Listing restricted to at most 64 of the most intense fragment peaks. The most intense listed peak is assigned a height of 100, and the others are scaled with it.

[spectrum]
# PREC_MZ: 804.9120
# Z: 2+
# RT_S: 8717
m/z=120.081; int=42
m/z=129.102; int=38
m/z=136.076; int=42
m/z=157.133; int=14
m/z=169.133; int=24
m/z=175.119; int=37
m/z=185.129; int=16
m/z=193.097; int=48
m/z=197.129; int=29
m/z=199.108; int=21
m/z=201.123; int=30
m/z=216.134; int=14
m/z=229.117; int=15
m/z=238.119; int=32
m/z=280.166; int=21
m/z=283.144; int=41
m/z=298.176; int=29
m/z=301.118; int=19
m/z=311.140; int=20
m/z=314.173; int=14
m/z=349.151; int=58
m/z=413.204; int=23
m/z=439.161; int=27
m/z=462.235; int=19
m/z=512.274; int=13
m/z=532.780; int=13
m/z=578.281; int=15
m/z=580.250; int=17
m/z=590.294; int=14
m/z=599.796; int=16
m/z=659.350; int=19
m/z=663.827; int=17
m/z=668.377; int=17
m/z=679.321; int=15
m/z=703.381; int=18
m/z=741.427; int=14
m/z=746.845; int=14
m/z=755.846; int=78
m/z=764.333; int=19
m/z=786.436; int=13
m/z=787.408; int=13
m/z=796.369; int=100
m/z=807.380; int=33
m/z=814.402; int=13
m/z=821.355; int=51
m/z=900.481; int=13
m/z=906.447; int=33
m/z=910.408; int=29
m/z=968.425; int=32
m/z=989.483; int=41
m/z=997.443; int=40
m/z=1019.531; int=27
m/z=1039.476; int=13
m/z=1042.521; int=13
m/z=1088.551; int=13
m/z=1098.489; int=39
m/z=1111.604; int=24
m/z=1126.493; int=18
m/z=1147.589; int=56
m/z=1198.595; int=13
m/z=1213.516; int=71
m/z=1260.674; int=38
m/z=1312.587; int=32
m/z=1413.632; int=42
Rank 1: [Carbamidomethyl]-YQLQLVQVSC[Carbamidomethyl]GTR (75%)
Peak assignments: 175.119 = y1, 580.250 = y5, 679.321 = y6, 807.380 = y7, 906.447 = y8, 1019.531 = y9, 1147.589 = y10, 1260.674 = y11, 349.151 = b2, 462.235 = b3, 590.294 = b4, 703.381 = b5, 193.097 = a1, 136.076 = Imm-Y

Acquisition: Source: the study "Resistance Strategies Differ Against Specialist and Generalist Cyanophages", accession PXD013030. Sample conditions: organism: Synechococcus; treatment: cyanophage infection. enzyme=trypsin. MS instrument: Q Exactive | fragmentation: HCD.